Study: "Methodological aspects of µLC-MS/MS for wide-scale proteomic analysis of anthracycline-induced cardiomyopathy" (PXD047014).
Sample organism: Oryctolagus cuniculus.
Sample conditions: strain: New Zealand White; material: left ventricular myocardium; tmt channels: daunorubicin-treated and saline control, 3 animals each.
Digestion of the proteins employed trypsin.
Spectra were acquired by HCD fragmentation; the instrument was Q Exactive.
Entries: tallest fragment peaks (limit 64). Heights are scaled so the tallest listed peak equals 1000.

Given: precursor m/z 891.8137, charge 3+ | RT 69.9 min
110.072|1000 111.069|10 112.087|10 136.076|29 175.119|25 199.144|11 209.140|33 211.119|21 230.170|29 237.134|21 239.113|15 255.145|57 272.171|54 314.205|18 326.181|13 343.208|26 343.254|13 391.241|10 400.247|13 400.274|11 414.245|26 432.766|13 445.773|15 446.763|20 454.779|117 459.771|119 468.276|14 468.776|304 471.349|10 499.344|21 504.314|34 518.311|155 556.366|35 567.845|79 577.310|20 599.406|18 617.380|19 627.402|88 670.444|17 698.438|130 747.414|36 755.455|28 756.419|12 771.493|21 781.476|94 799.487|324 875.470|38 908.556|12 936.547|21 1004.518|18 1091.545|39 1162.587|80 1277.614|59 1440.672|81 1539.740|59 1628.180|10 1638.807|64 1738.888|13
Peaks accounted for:
y1	175.119
y2	272.171
y3	343.208
y4	414.245
y5	577.310
y7	747.414
y8	875.470
y9	1004.518
y10	1091.545
y11	1162.587
y12	1277.614
y13	1440.672
y14	1539.740
y15	1638.807
b1	343.254
b2	400.274
b3	499.344
b4	556.366
b5	627.402
b6	698.438
b7	799.487
b8	936.547
b8++	468.776
b9++	518.311
b10++	567.845
b11++	617.380
b13++	756.419
y2-NH3	255.145
y3-NH3	326.181
b7-H2O	781.476
b8-H2O++	459.771
a3	471.349
a5	599.406
a6	670.444
a7	771.493
a8	908.556
VV internal	199.144
HV-CO internal	209.140
TH-CO internal	211.119
HV internal	237.134
TH internal	239.113
imm H	110.072
imm R-NH3	112.087
imm Y	136.076
cleaved tag	230.170
Peptide call: (tmt)-LGVGAATHVVVYDASEQGLYAAPR
Probability correct: 99%
PTMs: a TMT 6/10/11-plex tag on the N-terminus
Calculated monoisotopic mass: 2672.4125 Da
Bonds covered: 22 of 23
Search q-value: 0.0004
Residues whose order the peaks leave open: G18-L19